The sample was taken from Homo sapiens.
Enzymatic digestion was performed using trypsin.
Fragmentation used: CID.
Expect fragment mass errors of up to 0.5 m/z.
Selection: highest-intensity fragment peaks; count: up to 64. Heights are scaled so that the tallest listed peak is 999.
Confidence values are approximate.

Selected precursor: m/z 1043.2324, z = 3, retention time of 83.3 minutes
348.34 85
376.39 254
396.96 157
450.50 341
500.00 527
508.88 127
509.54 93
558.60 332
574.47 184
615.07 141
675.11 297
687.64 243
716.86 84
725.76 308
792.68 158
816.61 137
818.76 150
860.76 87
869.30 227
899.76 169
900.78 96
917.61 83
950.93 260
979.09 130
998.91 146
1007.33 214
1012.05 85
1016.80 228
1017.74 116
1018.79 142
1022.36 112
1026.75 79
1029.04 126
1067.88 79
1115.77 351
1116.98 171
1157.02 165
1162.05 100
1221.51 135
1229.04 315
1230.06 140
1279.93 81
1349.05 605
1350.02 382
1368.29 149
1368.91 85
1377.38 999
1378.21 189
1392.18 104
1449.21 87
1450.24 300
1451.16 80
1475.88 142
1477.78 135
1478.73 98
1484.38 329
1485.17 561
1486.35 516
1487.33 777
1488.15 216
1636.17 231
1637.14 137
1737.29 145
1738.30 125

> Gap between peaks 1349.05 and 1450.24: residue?
The gap amounts to 101.19; the matching residue is threonine (T) at residue mass 101.05.

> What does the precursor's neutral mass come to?
3126.675 Da, calculated as (m/z − 1.00728) × 3.

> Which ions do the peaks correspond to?
y4	792.68
y4^2	396.96
y9	1349.05
y9^2	675.11
y10 +T	1450.24
y10^2	725.76
y12 +GE	1636.17
y12^2	818.76
y13 +T	1737.29
y13^2	869.30
y14^2 +Y	950.93
y15^2 +L	1007.33
y18^2 +TVV	1157.02
y19^2 +E	1221.51
b1 +(tmtpro)-A	376.39
b3 +PT	574.47
b4 +I	687.64
b5 +E	816.61
b6 +T	917.61
b7 +V	1016.80
b8 +V	1115.77
b8^2	558.60
b9 +L	1229.04
b10 +Y	1392.18
b22^2	1477.78
y6-NH3	1018.79
b6-H2O	899.76
a1	348.34
b6-H2O iso1	900.78
b7 iso1	1017.74
b9 iso1	1230.06
y9 iso1	1350.02
y10 iso1	1451.16
y12 iso1	1637.14
y13 iso1	1738.30

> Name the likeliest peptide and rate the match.
(tmtpro)-APTIETVVLYTGETPSEQDQGK(tmtpro)R (prob. 0.99)

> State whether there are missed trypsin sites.
1 missed: after K22.

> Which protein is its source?
Large ribosomal subunit protein bL32m (MRPL32, Q9BYC8), residues 151 to 173.

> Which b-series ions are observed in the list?
b1, b3, b4, b5, b6, b7, b8, b9, b10 and b22.